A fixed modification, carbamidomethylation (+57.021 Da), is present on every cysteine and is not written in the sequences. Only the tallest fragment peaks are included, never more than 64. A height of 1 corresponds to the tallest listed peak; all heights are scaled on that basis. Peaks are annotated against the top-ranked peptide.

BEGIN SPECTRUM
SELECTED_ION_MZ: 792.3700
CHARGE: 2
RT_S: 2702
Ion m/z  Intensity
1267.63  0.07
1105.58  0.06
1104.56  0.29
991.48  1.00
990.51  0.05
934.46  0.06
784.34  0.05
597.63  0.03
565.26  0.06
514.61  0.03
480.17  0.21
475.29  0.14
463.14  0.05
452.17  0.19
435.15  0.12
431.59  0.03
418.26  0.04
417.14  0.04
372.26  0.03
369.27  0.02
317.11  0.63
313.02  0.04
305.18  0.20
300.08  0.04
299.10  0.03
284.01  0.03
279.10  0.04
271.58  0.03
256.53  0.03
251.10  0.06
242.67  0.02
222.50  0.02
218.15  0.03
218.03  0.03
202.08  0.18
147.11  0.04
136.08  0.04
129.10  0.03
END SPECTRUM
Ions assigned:
129.10	y1-H2O
136.08	imm Y
147.11	y1
202.08	b2
218.15	y2
251.10	internal DY-CO
279.10	internal DY
299.10	b3-H2O
300.08	b3-NH3
305.18	y3
317.11	b3
418.26	y4
452.17	a4
463.14	b4-NH3
475.29	y5
480.17	b4
934.46	y9
991.48	y10
1104.56	y11
1267.63	y12
ID: SNDYIGGCQ[Deamidated]LGISAK (99%)
Monoisotopic mass: 1582.7297 Da
Precursor error: -2.7 ppm
Organism: Homo sapiens
Observed mass: 1582.725 Da

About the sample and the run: The sample was obtained from Homo sapiens. Protease for the digest: trypsin. Fragmentation by HCD.